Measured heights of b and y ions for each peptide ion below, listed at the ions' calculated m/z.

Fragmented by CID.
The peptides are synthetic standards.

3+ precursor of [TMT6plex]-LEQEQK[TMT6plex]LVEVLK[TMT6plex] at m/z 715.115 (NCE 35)
* 827.993 (100) b_10++
* 664.403 (82) b_7++
* 778.458 (81) b_9++
* 607.861 (79) b_6++
* 901.045 (47) y_11++
* 588.428 (44) y_3+
* 816.539 (43) y_5+
* 489.360 (41) y_2+
* 376.276 (40) y_1+
* 836.524 (28) y_10++
* 717.471 (26) y_4+
* 472.297 (25) b_2+
* 729.398 (25) b_4+
* 929.623 (24) y_6+
* 884.535 (22) b_11++
* 343.254 (14) b_1+
* 857.457 (13) b_5+
* 600.355 (12) b_3+
* 643.944 (10) y_7++
* 772.495 (9) y_9++
* 1426.867 (3) b_8+
* 1214.714 (2) b_6+
* 1327.799 (2) b_7+
* 1555.910 (2) b_9+
* 359.239 (1) y_4++
* 1286.881 (1) y_7+
* 1654.978 (1) b_10+

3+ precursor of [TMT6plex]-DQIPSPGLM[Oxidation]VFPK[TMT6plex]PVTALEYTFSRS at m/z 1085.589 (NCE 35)
* 913.006 (100) y_14++
* 1335.214 (94) y_22++
* 586.340 (61) b_3+
* 1370.695 (61) y_12+
* 986.541 (56) y_15++
* 1825.006 (44) y_14+
* 473.256 (33) b_2+
* 770.425 (28) b_5+
* 943.036 (28) b_13++
* 1243.172 (22) y_20++
* 760.362 (17) y_6+
* 1036.075 (17) y_16++
* 1037.583 (17) b_8+
* 345.197 (11) b_1+
* 587.791 (11) y_10++
* 867.477 (11) b_6+
* 924.499 (11) b_7+
* 1002.489 (11) y_8+
* 1041.097 (11) b_15++
* 1127.140 (11) b_17++
* 1174.574 (11) y_10+
* 1283.687 (11) b_10+
* 1430.755 (11) b_11+
* 1455.786 (11) y_24++
* 445.206 (6) y_7++
* 683.393 (6) b_4+
* 889.405 (6) y_7+
* 1073.526 (6) y_9+
* 1972.074 (6) y_15+

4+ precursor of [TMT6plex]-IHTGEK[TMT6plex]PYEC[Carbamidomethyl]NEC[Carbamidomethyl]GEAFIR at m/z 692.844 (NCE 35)
* 639.657 (100) b_12+++
* 562.845 (32) b_6++
* 596.643 (29) b_11+++
* 852.403 (29) y_7+
* 506.309 (27) y_4+
* 778.701 (19) b_16+++
* 755.022 (18) b_15+++
* 958.982 (17) b_12++
* 558.629 (14) b_10+++
* 505.285 (12) b_9+++
* 757.424 (12) b_9++
* 822.843 (12) y_13++
* 827.724 (10) b_17+++
* 435.271 (8) y_3+
* 712.008 (8) b_14+++
* 635.351 (7) y_5+
* 375.566 (6) b_6+++
* 426.705 (6) y_7++
* 628.263 (6) y_10++
* 763.687 (6) y_17+++
* 865.419 (6) b_18+++
* 981.446 (6) y_8+
* 480.313 (5) b_2+
* 837.440 (5) b_10++
* 894.461 (5) b_11++
* 1095.489 (4) y_9+
* 288.203 (3) y_2+
* 384.216 (3) b_5++
* 462.271 (3) b_8+++
* 343.254 (2) b_1+
* 491.227 (2) y_8++
* 581.361 (2) b_3+
* 667.984 (2) y_14+++
* 767.425 (2) b_5+
* 548.248 (1) y_9++
* 774.316 (1) y_12++
* 1001.472 (1) y_14++
* 1255.519 (1) y_10+

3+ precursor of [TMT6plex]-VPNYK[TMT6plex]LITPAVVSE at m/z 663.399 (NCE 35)
* 694.439 (100) b_8++
* 643.915 (84) b_7++
* 877.553 (82) b_12++
* 828.018 (65) b_11++
* 601.319 (30) y_6+
* 702.367 (26) y_7+
* 921.069 (12) b_13++
* 703.398 (11) b_4+
* 587.373 (8) b_6++
* 778.484 (8) b_10++
* 830.480 (8) y_13++
* 235.092 (6) y_2+
* 530.831 (5) b_5++
* 334.161 (4) y_3+
* 329.239 (2) b_1+
* 540.334 (2) b_3+
* 815.451 (2) y_8+
* 433.229 (1) y_4+
* 504.266 (1) y_5+
* 928.535 (1) y_9+

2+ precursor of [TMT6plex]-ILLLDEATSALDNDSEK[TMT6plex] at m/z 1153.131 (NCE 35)
* 797.533 (100) b_5+
* 821.420 (82) y_5+
* 592.350 (75) y_3+
* 1098.661 (61) b_8+
* 1120.568 (61) y_8+
* 997.613 (57) b_7+
* 569.422 (54) b_3+
* 926.576 (54) b_6+
* 936.447 (50) y_6+
* 1049.531 (50) y_7+
* 1508.728 (46) y_12+
* 1207.600 (39) y_9+
* 1308.648 (39) y_10+
* 1379.685 (36) y_11+
* 1623.755 (32) y_13+
* 1713.911 (32) b_14+
* 456.338 (29) b_2+
* 1484.841 (29) b_12+
* 376.276 (25) y_1+
* 682.506 (25) b_4+
* 343.254 (14) b_1+
* 707.377 (14) y_4+
* 925.465 (14) y_15++
* 1256.730 (14) b_10+
* 754.867 (11) y_12++
* 982.007 (11) y_16++
* 1185.693 (11) b_9+
* 1369.814 (11) b_11+
* 690.346 (7) y_11++
* 1736.839 (7) y_14+
* 1849.923 (7) y_15+
* 1929.985 (7) b_16+
* 1963.007 (7) y_16+
* 868.923 (4) y_14++

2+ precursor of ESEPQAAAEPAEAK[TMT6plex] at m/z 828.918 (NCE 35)
* 744.445 (100) y_5+
* 656.359 (69) y_11++
* 913.390 (48) b_9+
* 873.488 (38) y_6+
* 784.347 (35) b_8+
* 944.525 (33) y_7+
* 1015.562 (20) y_8+
* 713.310 (17) b_7+
* 447.313 (9) y_2+
* 764.396 (9) y_13++
* 642.273 (8) b_6+
* 376.276 (7) y_1+
* 647.393 (6) y_4+
* 720.880 (6) y_12++
* 1210.522 (5) b_12+
* 1311.711 (5) y_11+
* 1086.599 (4) y_9+
* 1281.559 (4) b_13+
* 443.177 (3) b_4+
* 508.285 (3) y_8++
* 472.766 (2) y_7++
* 576.355 (2) y_3+
* 1010.443 (2) b_10+
* 1081.480 (2) b_11+
* 607.833 (1) y_10++

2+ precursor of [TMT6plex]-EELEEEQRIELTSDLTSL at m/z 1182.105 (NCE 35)
* 965.976 (100) b_14++
* 1022.518 (22) b_15++
* 1073.042 (18) b_16++
* 1116.526 (14) b_7+
* 988.467 (12) b_6+
* 757.880 (10) b_10++
* 730.382 (8) b_4+
* 859.425 (8) b_5+
* 864.946 (7) b_12++
* 1514.754 (7) b_10+
* 488.255 (6) b_2+
* 814.422 (5) b_11++
* 1375.743 (5) y_12+
* 1627.838 (5) b_11+
* 601.339 (4) b_3+
* 908.462 (4) b_13++
* 1633.828 (4) y_14+
* 1272.627 (3) b_8+
* 1385.711 (3) b_9+
* 1504.785 (3) y_13+
* 359.213 (2) b_1+
* 1247.684 (2) y_11+
* 1728.885 (2) b_12+
* 1762.870 (2) y_15+
* 1875.955 (2) y_16+
* 693.359 (1) b_9++
* 849.456 (1) y_8+
* 938.481 (1) y_16++

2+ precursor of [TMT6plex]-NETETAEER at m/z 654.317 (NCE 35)
* 1004.473 (100) b_7+
* 304.162 (56) y_2+
* 703.346 (34) b_4+
* 1133.516 (30) b_8+
* 605.289 (29) y_5+
* 835.379 (27) y_7+
* 473.256 (24) b_2+
* 875.431 (24) b_6+
* 804.394 (14) b_5+
* 344.213 (10) b_1+
* 964.422 (10) y_8+
* 574.303 (9) b_3+
* 252.624 (3) y_4++
* 504.241 (3) y_4+
* 734.332 (3) y_6+
* 433.204 (2) y_3+
* 303.148 (1) y_5++

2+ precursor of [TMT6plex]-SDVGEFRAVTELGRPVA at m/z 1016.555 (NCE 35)
* 800.944 (100) y_15++
* 873.970 (31) b_14++
* 972.031 (26) b_16++
* 658.378 (22) y_12++
* 612.383 (13) y_6+
* 717.362 (11) b_5+
* 1315.748 (10) y_12+
* 922.497 (9) b_15++
* 1420.727 (9) b_11+
* 432.229 (8) b_2+
* 842.473 (7) y_8+
* 858.457 (7) y_16++
* 941.541 (7) y_9+
* 741.425 (6) y_7+
* 767.409 (5) b_12++
* 795.920 (5) b_13++
* 864.430 (5) b_6+
* 531.298 (3) b_3+
* 588.319 (3) b_4+
* 710.867 (3) b_11++
* 751.410 (3) y_14++
* 499.299 (2) y_5+
* 722.899 (2) y_13++
* 1020.531 (2) b_7+
* 1091.568 (2) b_8+
* 1590.833 (2) b_13+
* 1600.881 (2) y_15+
* 442.277 (1) y_4+
* 646.346 (1) b_10++
* 1168.680 (1) y_11+
* 1190.637 (1) b_9+
* 1291.684 (1) b_10+
* 1533.811 (1) b_12+